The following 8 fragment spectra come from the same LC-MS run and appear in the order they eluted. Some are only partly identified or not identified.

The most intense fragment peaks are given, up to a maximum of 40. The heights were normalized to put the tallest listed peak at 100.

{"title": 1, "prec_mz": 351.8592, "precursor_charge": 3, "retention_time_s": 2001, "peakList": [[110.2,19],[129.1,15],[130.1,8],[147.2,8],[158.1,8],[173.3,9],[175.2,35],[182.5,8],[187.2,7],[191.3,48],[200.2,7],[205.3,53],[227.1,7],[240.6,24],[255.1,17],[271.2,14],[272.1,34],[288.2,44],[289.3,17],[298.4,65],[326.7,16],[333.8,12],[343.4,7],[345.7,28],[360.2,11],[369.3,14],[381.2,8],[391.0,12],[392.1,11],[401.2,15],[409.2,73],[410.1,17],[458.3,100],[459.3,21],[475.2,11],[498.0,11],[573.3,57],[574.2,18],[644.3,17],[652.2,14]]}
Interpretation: DRHADGLLR selected as M+1
Posterior probability: 99%
Not ruled out: none
Assigned peaks: [(110.2, "H immonium"), (158.1, "y1-NH3+"), (175.2, "y1+"), (205.3, "b3++"), (240.6, "b4++"), (271.2, "y2-NH3+"), (272.1, "b2+"), (288.2, "y2+"), (298.4, "b5++"), (326.7, "b6++"), (345.7, "precursor-H2O+++"), (381.2, "a3+"), (401.2, "y3+"), (409.2, "b3+"), (410.1, "b3+ 13C"), (458.3, "y4+"), (459.3, "y4+ 13C"), (573.3, "y5+"), (574.2, "y5+ 13C"), (644.3, "y6+"), (652.2, "b6+")]

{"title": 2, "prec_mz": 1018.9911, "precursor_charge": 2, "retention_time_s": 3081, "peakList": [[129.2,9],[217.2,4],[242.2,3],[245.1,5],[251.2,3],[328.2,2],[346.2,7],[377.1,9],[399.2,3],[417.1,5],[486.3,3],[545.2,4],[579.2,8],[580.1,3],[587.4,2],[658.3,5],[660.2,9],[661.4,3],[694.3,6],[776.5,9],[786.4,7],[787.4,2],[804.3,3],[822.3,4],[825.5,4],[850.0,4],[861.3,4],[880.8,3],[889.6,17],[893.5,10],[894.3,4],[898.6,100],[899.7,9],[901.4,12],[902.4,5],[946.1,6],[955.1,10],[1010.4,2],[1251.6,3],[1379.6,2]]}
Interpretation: KLPFTAGAN(+0.98)GEQKDSDTEK
Posterior probability: 90%
Not ruled out: none
Assigned peaks: [(129.2, "y1-H2O+"), (242.2, "b2+"), (377.1, "y3+"), (486.3, "b4+"), (579.2, "y5+"), (580.1, "y5+ 13C"), (587.4, "b5+"), (658.3, "b6+"), (694.3, "y6+"), (776.5, "y15++"), (786.4, "b8+"), (787.4, "b8+ 13C"), (804.3, "y7-H2O+"), (822.3, "y7+"), (850.0, "y16++"), (889.6, "y17-H2O++"), (898.6, "y17++"), (901.4, "b9+"), (902.4, "b9+ 13C"), (955.1, "y18++"), (1379.6, "y13+")]

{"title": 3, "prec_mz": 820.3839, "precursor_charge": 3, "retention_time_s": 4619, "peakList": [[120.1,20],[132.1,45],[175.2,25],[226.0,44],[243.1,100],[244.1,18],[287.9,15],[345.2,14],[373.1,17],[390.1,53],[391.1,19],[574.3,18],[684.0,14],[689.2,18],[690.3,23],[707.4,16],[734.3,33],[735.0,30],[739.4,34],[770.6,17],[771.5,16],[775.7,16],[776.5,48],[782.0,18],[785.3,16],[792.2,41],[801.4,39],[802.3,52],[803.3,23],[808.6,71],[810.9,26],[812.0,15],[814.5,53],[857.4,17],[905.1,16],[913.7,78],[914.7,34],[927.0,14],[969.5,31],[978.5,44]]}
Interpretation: NQFLENEDTKFSLSDDQRDR selected as M+2
Posterior probability: 90%
Not ruled out: none
Assigned peaks: [(120.1, "F immonium"), (175.2, "y1+"), (226.0, "b2-NH3+"), (243.1, "b2+"), (287.9, "y4++"), (345.2, "y5++"), (373.1, "b3-NH3+"), (390.1, "b3+"), (391.1, "b3+ 13C"), (574.3, "y4+"), (684.0, "y11++ or b11++"), (689.2, "y5+"), (690.3, "y17+++"), (734.3, "y12++"), (739.4, "y18+++"), (782.0, "y19+++"), (792.2, "y13++"), (857.4, "b7-H2O+"), (913.7, "y15++")]

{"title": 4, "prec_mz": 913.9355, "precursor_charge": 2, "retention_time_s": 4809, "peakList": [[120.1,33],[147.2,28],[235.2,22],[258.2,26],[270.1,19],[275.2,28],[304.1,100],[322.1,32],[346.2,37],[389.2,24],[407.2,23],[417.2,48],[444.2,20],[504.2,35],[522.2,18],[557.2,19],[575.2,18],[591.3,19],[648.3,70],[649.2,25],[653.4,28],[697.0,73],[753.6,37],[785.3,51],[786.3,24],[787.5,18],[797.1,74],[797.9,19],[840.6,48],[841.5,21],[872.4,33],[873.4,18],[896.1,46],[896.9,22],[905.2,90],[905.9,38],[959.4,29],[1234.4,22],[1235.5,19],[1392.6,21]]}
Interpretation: FSSLSASSTSSHGSSAAQK
Posterior probability: 90%
Not ruled out: none
Assigned peaks: [(147.2, "y1+"), (235.2, "b2+"), (258.2, "y2-NH3+"), (275.2, "y2+"), (304.1, "b3-H2O+"), (322.1, "b3+"), (346.2, "y3+"), (407.2, "a4+"), (417.2, "y4+"), (504.2, "y5+"), (522.2, "b5+"), (575.2, "b6-H2O+"), (591.3, "y6+"), (648.3, "y7+"), (649.2, "y7+ 13C"), (653.4, "y14++ or b14-H2O++"), (697.0, "y15++"), (753.6, "y16++"), (785.3, "y8+"), (786.3, "y8+ 13C"), (797.1, "y17++"), (840.6, "y18++"), (872.4, "y9+"), (873.4, "y9+ 13C"), (905.2, "precursor-H2O++"), (959.4, "y10+"), (1234.4, "y13+"), (1235.5, "y13+ 13C"), (1392.6, "y15+")]

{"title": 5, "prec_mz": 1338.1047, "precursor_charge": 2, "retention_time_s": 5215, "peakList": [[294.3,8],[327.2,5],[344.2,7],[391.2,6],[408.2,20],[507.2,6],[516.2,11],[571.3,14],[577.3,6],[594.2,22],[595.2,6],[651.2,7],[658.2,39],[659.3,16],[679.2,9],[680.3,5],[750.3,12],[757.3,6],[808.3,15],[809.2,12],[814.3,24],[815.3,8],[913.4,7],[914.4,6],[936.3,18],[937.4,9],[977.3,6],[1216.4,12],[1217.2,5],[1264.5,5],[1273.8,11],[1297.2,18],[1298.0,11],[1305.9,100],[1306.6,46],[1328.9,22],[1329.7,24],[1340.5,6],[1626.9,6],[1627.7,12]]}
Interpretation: KDSGQYEKDFLEADAYGVSYNM(+15.99)K selected as M+1
Posterior probability: 99%
Not ruled out: none
Assigned peaks: [(294.3, "y2+"), (391.2, "y3-NH3+"), (408.2, "y3+"), (516.2, "b5+"), (571.3, "y4+"), (651.2, "a6+"), (658.2, "y5+"), (659.3, "y5+ 13C"), (679.2, "b6+"), (757.3, "y6+"), (808.3, "b7+"), (814.3, "y7+"), (815.3, "y7+ 13C"), (936.3, "b8+"), (937.4, "b8+ 13C"), (977.3, "y8+"), (1216.4, "y21++ or y11-H2O+"), (1273.8, "y22++")]

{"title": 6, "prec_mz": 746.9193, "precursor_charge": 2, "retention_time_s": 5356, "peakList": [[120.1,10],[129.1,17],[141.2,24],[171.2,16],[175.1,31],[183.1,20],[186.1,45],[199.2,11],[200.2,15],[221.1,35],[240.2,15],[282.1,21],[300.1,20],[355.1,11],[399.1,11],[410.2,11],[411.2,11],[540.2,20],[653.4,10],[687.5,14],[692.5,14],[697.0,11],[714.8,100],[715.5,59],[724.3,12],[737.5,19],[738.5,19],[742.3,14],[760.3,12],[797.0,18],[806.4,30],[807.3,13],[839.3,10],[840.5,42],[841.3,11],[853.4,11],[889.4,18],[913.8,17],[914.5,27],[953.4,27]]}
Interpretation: K(+57.02)AGLLFGM(+15.99)GLSGIR
Posterior probability: 30%
Not ruled out: something else 70%
Assigned peaks: [(120.1, "F immonium"), (175.1, "y1+"), (240.2, "b2-NH3+"), (410.2, "b4-NH3+"), (540.2, "b5+"), (687.5, "b6+"), (806.4, "y8+"), (807.3, "y8+ 13C"), (953.4, "y9+")]

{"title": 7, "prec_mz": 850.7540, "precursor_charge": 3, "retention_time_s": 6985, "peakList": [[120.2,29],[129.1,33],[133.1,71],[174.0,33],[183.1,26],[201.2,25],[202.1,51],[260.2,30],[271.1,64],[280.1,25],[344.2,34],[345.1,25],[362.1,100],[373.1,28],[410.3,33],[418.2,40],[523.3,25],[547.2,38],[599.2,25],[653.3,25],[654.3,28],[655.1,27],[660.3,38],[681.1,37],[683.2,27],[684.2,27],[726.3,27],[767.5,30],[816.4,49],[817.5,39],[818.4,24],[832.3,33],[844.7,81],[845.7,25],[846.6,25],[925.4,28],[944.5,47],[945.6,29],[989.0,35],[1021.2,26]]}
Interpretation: NSC(+57.02)FPTSM(+15.99)HILEGDQGVISSLLK selected as M+1
Posterior probability: 90%
Not ruled out: none
Assigned peaks: [(120.2, "F immonium"), (129.1, "y1-H2O+"), (174.0, "a2+"), (202.1, "b2+"), (260.2, "y2+"), (362.1, "b3+"), (373.1, "y3+"), (547.2, "y5+"), (660.3, "y6+"), (681.1, "y19+++"), (816.4, "y8+"), (844.7, "precursor-H2O+++"), (944.5, "y9+"), (1021.2, "y19++")]

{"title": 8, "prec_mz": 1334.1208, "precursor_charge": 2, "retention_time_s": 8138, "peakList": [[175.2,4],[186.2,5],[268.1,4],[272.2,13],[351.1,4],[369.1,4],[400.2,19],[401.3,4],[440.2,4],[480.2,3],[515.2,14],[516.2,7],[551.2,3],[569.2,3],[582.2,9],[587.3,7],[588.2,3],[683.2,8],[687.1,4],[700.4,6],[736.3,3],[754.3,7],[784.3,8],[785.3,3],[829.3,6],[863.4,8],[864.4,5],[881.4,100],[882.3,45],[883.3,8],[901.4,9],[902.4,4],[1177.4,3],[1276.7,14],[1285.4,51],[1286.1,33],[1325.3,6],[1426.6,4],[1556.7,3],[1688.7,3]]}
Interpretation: GQEPGLTAFLEVS(+79.97)FTEPPGDDKPR
Posterior probability: 85%
Not ruled out: GQEPGLTAFLEVSFT(+79.97)EPPGDDKPR 10%
Same sequence; the site is what is uncertain.
Assigned peaks for the leading candidate: [(175.2, "y1+"), (186.2, "b2+"), (272.2, "y2+"), (400.2, "y3+"), (401.3, "y3+ 13C"), (515.2, "y4+"), (516.2, "y4+ 13C"), (582.2, "b6+"), (683.2, "b7+"), (736.3, "b8-H2O+"), (754.3, "b8+"), (784.3, "y7+"), (785.3, "y7+ 13C"), (863.4, "y8-H2O+"), (881.4, "y8+"), (882.3, "y8+ 13C"), (901.4, "b9+"), (902.4, "b9+ 13C"), (1285.4, "precursor-H3PO4++"), (1325.3, "precursor-H2O++"), (1426.6, "y13-H3PO4+"), (1556.7, "b14+"), (1688.7, "b16-H3PO4+")]

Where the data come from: The peptides come from proteins digested with trypsin. Fragmentation type: HCD. Fragment m/z values are accurate only to about 0.5.